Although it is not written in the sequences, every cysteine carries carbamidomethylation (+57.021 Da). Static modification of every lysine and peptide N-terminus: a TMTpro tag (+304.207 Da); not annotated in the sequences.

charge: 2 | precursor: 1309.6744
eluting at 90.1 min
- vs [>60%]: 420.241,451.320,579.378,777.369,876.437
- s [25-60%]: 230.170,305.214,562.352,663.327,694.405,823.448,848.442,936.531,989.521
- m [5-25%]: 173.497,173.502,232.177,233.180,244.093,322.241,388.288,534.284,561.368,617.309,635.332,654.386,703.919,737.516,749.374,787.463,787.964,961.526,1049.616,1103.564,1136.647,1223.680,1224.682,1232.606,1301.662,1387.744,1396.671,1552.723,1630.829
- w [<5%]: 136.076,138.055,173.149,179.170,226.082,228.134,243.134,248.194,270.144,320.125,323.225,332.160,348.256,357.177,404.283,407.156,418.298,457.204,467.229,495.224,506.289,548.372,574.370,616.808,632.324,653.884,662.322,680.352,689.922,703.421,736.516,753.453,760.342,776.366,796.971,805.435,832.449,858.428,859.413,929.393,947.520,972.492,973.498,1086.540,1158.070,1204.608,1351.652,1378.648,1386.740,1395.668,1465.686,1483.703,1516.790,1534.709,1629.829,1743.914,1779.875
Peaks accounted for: 451.320 -> y1+ +K; 579.378 -> y2+ +Q; 694.405 -> y3+ +D; 823.448 -> y4+ +E; 936.531 -> y5+ +L; 1049.616 -> y6+ +I; 1136.647 -> y7+ +S; 1223.680 -> y8+ +S; 1386.740 -> y9+ +Y; 1629.829 -> y11+ +NE; 420.241 -> b1+ +D; 534.284 -> b2+ +N; 663.327 -> b3+ +E; 777.369 -> b4+ +N; 876.437 -> b5+ +V; 989.521 -> b6+ +I; 1103.564 -> b7+ +N; 1232.606 -> b8+ +E; 1395.668 -> b9+ +Y; 561.368 -> y2-H2O+; 562.352 -> y2-NH3+; 805.435 -> y4-H2O+; 760.342 -> b4-NH3+; 858.428 -> b5-H2O+; 859.413 -> b5-NH3+; 972.492 -> b6-NH3+; 1086.540 -> b7-NH3+; 1378.648 -> b9-NH3+; 1465.686 -> b10-NH3+; 506.289 -> a2+; 635.332 -> a3+; 749.374 -> a4+; 848.442 -> a5+; 961.526 -> a6+; 1204.608 -> a8+; 226.082 -> int NE-H2O; 228.134 -> int IN; 243.134 -> int LE; 244.093 -> int NE; 357.177 -> int INE; 407.156 -> int NEY; 457.204 -> int NENV; 136.076 -> imm Y; 305.214 -> intact tag; 973.498 -> b6-NH3+ 13C; 1224.682 -> y8+ 13C; 1387.744 -> y9+ 13C; 1396.671 -> b9+ 13C; 1630.829 -> y11+ 13C
Candidate: DNENVINEYSSILEDQK
Posterior probability: 99%
Alternatives: none
Modified residues: only the fixed ones
Molecular formula: C100[13C]14H182N24[15N]4O41
Calculated monoisotopic mass: 2617.3368 Da
Precursor mass error: -1.0 ppm
Intensity explained: 76%
Bonds covered: 16 of 16
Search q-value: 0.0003
Source protein: Fibrinogen beta chain (Fgb, P14480)
Species: Rattus norvegicus
Neutral mass: 2617.334 Da
Order not shown by the fragments: none

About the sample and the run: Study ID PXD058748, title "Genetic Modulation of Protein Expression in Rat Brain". The biological material was derived from Rattus norvegicus. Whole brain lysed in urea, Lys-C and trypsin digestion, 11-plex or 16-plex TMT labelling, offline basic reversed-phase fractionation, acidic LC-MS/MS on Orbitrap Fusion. Sample details: material: whole brain. The proteins underwent trypsin digestion. Spectra were recorded on Orbitrap Fusion using HCD fragmentation.